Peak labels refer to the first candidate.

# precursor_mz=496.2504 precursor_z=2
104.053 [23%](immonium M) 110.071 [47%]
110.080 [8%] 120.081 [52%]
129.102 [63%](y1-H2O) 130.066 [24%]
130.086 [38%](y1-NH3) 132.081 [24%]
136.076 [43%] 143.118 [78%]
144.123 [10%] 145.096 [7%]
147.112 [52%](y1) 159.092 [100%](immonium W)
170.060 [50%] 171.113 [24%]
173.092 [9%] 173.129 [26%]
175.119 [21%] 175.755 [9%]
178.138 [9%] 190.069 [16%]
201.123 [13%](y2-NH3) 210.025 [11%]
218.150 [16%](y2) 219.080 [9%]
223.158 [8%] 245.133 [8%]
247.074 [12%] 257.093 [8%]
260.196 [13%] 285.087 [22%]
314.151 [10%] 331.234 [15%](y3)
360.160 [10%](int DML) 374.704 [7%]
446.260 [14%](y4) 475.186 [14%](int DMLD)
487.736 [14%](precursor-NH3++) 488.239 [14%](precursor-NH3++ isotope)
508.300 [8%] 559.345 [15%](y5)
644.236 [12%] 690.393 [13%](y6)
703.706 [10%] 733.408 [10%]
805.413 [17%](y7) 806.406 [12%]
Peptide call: WDMLDLAK
Assignment confidence: 0.99
PTMs: none
Theoretical neutral mass: 990.4845 Da
Precursor error: +1.8 ppm
Explained intensity: 41%
Bond coverage: 7 of 7
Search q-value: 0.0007
Order not shown by the fragments: none

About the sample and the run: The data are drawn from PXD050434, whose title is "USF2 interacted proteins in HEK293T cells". This one is from Homo sapiens. Experimental condition: strain: HEK293T; material: cells; genotype: overexpression of GFP-USF2; treatment: GFP-Trap pull-down (bait GFP-USF2); extract: GFP-Trap eluate. Proteins were proteolysed with trypsin. Data were collected with HCD fragmentation on Orbitrap Exploris 240.